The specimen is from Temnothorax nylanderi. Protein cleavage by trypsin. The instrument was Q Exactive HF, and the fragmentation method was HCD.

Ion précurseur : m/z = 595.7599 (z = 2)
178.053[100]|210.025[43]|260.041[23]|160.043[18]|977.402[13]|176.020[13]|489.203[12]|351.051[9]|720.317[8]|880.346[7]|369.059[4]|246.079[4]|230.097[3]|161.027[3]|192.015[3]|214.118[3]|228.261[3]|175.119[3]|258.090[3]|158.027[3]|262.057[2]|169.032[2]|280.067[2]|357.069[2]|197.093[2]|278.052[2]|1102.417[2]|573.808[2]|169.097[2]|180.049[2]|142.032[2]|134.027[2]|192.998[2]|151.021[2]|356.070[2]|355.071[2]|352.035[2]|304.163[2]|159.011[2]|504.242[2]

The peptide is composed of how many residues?
10 residues long.

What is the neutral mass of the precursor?
Taking the proton mass 1.00728 off the m/z and then multiplying by 2 gives 1189.505 Da.

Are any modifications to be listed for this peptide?
Yes. Reportable: carbamidomethylation on C4.

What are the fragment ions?
m/z 175.119: y1+ +R
m/z 304.163: y2+ +E
m/z 504.242: y4+ +AE
m/z 720.317: y6+ +SE
m/z 880.346: y7+ +C(cam)
m/z 977.402: y8+ +P
m/z 489.203: y8++
m/z 214.118: b2+ +VN
m/z 197.093: b2-NH3+

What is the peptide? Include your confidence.
VNPC(cam)SEAEER (confidence 0.99)